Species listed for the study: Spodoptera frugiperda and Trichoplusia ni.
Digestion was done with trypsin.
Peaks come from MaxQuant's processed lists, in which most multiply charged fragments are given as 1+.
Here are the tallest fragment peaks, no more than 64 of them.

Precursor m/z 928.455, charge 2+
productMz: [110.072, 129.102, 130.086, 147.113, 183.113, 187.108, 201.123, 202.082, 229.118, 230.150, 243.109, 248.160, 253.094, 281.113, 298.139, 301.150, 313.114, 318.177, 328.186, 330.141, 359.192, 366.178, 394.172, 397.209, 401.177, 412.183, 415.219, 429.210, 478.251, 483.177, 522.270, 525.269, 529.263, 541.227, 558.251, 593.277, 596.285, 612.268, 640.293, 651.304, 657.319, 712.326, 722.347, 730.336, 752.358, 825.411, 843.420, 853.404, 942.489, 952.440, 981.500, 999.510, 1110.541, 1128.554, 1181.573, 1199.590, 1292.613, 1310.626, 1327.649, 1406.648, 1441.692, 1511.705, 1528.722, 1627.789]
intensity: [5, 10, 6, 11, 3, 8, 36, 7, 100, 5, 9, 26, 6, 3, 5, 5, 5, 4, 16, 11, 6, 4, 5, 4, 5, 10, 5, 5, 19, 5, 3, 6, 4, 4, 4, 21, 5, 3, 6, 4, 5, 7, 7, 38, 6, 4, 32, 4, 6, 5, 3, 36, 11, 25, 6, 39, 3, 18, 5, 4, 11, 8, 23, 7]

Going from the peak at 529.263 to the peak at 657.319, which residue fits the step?
The interval measures 128.056 and matches glutamine (Q), residue mass 128.059.

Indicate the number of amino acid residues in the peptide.
It contains 17 residues.

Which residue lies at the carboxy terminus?
Lysine [K].

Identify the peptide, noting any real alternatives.
VEVSNQAEGVLHDTETK (almost certain, 99%)

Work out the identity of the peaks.
110.072 Imm-H; 129.102 y(1)-18; 130.086 y(1)-17; 147.113 y(1); 187.108 int. VS; 201.123 a(2); 202.082 int. SN; 229.118 b(2); 230.150 y(2)-18; 243.109 int. NQ; 248.160 y(2); 253.094 int. HD; 301.150 int. VSN; 328.186 b(3); 330.141 int. SNQ; 359.192 y(3)-18; 366.178 int. LHD; 397.209 b(4)-18; 401.177 int. SNQA; 415.219 b(4); 429.210 int. VSNQ; 478.251 y(4); 529.263 b(5); 593.277 y(5); 640.293 b(6)-17; 657.319 b(6); 712.326 y(6)-18; 730.336 y(6); 825.411 y(7)-18; 843.420 y(7); 942.489 y(8); 981.500 y(9)-18; 999.510 y(9); 1110.541 y(10)-18; 1128.554 y(10); 1181.573 y(11)-18; 1199.590 y(11); 1310.626 y(12)-17; 1327.649 y(12); 1441.692 y(13); 1511.705 y(14)-17; 1528.722 y(14); 1627.789 y(15)

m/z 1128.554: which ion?
The peak at m/z 1128.554 comes from y(10), that is, the last 10 residues (EGVLHDTETK), charge 1+.

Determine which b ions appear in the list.
b2, b3, b4, b5 and b6.

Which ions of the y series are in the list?
y1, y2, y4, y5, y6, y7, y8, y9, y10, y11, y12, y13, y14 and y15.